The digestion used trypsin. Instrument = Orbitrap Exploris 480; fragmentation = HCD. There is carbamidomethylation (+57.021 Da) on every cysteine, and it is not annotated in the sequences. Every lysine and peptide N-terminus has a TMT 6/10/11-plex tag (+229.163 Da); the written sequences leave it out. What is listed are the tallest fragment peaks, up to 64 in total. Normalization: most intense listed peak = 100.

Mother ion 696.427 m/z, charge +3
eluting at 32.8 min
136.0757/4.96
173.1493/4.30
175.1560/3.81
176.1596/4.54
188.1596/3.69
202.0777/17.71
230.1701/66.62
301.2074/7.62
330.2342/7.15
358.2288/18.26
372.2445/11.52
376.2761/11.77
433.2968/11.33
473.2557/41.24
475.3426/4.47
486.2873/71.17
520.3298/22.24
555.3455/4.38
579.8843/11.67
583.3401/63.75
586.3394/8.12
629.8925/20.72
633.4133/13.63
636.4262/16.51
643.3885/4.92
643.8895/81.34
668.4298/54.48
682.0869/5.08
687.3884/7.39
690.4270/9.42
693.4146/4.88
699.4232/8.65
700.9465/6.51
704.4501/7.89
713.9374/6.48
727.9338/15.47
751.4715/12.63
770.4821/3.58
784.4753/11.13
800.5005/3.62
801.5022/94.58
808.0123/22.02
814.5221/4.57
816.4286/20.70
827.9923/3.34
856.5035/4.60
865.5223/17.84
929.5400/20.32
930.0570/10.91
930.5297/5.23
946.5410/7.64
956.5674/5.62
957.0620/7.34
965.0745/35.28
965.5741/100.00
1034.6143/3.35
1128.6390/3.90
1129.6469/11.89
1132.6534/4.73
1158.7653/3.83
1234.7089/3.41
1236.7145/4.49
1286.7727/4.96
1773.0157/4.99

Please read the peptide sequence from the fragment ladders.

A neutral mass of 2086.259 Da follows from the precursor at m/z 696.427 with charge 3+.

y ions, from the C-terminus, starting at water plus a proton (19.018):
y1 376.2761: +357.2583 = K(+229.16)
y2 433.2968: +57.0207 = G
y3 520.3298: +87.0330 = S
y4 633.4133: +113.0835 = L/I
y5 704.4501: +71.0368 = A
y6 801.5022: +97.0521 = P
y7 1158.7653: +357.2631 = K(+229.16)
Subtracting the last y ion from MH+: 928.50 = a stretch of undetermined residues

b fragments, read from the N-terminus, starting with one proton (1.007):
b1 358.2288: +357.2215 = Q with the terminal +229.16
b2 473.2557: +115.0269 = D
b3 586.3394: +113.0837 = L/I
b4 687.3884: +101.0490 = T
b5 816.4286: +129.0402 = E
b7 1286.7727: +470.3441 = tentatively K(+229.16) + L/I, order unknown

b 816.4286 plus y 1158.7653 differs from the neutral mass plus two protons by 113.08 = L/I

The spectrum matches QDITELKPALSGK, whose calculated mass is 2086.261 Da. The steps do not tell L from I, so the letters chosen there are not shown by the ladders.

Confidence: confident
Assignments: tag ion = 230.1701 | a1 = 330.2342 | b1 = 358.2288 | y1 = 376.2761 | y2 = 433.2968 | b2 = 473.2557 | y3 = 520.3298 | y7^2+ = 579.8843 | b3 = 586.3394 | y4 = 633.4133 | y8^2+ = 636.4262 | b7^2+ = 643.8895 | b4 = 687.3884 | precursor-H2O^3+ = 690.4270 | y9^2+ = 700.9465 | y5 = 704.4501 | b9^2+ = 727.9338 | y10^2+ = 751.4715 | b10^2+ = 784.4753 | y6 = 801.5022 | y11^2+ = 808.0123 | b5 = 816.4286 | b11^2+ = 827.9923 | b12^2+ = 856.5035 | y12^2+ = 865.5223 | y7 = 1158.7653 | b7 = 1286.7727